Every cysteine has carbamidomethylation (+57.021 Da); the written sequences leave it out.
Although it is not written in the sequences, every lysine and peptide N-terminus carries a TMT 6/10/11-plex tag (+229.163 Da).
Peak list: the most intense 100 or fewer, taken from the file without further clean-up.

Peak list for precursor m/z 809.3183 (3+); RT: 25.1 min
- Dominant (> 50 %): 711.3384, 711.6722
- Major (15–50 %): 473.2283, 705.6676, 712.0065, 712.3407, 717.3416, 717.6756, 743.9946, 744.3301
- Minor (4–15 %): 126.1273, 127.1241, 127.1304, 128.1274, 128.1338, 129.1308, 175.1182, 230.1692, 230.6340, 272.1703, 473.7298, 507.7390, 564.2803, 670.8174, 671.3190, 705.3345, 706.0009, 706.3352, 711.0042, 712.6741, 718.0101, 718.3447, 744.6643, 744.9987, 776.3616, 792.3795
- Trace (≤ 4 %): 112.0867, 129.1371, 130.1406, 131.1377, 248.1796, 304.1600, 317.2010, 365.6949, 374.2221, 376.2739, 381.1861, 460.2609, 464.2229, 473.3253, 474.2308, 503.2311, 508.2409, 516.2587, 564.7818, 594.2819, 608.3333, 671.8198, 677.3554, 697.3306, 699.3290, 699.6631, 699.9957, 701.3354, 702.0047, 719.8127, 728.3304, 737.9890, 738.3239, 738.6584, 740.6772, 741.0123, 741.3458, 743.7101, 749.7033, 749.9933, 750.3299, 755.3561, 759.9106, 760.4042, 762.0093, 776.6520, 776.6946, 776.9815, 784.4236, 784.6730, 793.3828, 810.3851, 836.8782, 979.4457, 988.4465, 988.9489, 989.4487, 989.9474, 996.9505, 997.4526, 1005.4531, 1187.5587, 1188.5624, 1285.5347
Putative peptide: SGPHS[+79.9663]DS[+79.9663]GSLS[+79.9663]PSWDRER, 45% / SGPHS[+79.9663]DSGS[+79.9663]LS[+79.9663]PSWDRER, 45%
The fragments leave the site open.
Source protein: CTAGE family member 5 precursor (mia2, A0AB13AB75) | Residues: 2424-2441
Interpreted peaks (first sequence): 112.0867 -> immonium R-17 | 126.1273 -> reporter | 127.1241 -> reporter | 127.1304 -> reporter | 128.1274 -> reporter | 128.1338 -> reporter | 129.1308 -> reporter | 129.1371 -> reporter | 130.1406 -> reporter | 131.1377 -> reporter | 175.1182 -> y(1) | 230.1692 -> intact tag | 230.6340 -> y(3)^2 | 304.1600 -> y(2) | 317.2010 -> b(1) | 374.2221 -> b(2) | 381.1861 -> y(5)^2 | 460.2609 -> y(3) | 464.2229 -> y(7)-18^2 | 473.2283 -> y(7)^2 | 473.7298 -> y(7)^2 M+1 | 474.2308 -> y(7)^2 M+2 | 507.7390 -> y(8)-98^2 | 508.2409 -> y(8)-98^2 M+1 | 564.2803 -> y(9)-98^2 | 564.7818 -> y(9)-98^2 M+1 | 608.3333 -> b(4) | 677.3554 -> b(5)-98 | 719.8127 -> y(12)-98^2 | 776.6520 -> p-98^3 | 776.9815 -> p-98^3 M+1 | 792.3795 -> b(6)-98 | 793.3828 -> b(6)-98 M+1

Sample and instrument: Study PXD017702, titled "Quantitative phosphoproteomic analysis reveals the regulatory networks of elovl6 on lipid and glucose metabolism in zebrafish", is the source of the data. Sampled organism(s): Danio rerio. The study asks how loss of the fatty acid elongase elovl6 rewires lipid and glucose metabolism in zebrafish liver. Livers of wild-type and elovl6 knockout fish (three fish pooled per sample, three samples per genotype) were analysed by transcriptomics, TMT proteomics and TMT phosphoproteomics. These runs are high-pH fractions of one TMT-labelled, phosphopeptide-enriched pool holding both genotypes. Proteolytic enzyme: trypsin. How were the spectra acquired? On Q Exactive Plus, using HCD.